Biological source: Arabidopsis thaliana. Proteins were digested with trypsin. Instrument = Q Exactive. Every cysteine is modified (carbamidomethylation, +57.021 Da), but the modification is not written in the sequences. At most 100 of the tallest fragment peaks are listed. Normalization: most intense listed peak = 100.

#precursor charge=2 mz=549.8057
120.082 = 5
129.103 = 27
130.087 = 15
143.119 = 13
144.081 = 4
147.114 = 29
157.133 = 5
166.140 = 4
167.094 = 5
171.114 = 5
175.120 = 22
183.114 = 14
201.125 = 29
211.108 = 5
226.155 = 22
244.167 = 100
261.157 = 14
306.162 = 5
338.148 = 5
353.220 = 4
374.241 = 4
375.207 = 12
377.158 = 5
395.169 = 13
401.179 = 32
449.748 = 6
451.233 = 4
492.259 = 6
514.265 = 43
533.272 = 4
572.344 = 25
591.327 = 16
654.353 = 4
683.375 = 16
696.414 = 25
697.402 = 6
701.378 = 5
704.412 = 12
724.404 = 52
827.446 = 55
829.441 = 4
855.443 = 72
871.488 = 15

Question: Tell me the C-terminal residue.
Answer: K = lysine.

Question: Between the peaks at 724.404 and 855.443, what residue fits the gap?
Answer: The gap equals 131.039 and corresponds to methionine (M), which has a residue mass of 131.040.

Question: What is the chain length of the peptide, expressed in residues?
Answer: 9 residues.

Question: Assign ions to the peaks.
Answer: y1 +K = 147.114, y2 +P = 244.167, y3 +M = 375.207, b3 +RED = 401.179, b4 +I = 514.265, b5²⁺ +P = 306.162, b6 +I = 724.404, b7 +M = 855.443, y1-H2O = 129.103, y1-NH3 = 130.087, y2-H2O = 226.155, a7 = 827.446

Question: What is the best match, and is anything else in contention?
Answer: REDIPIMPK
Est. probability: 99%
Competing matches: none found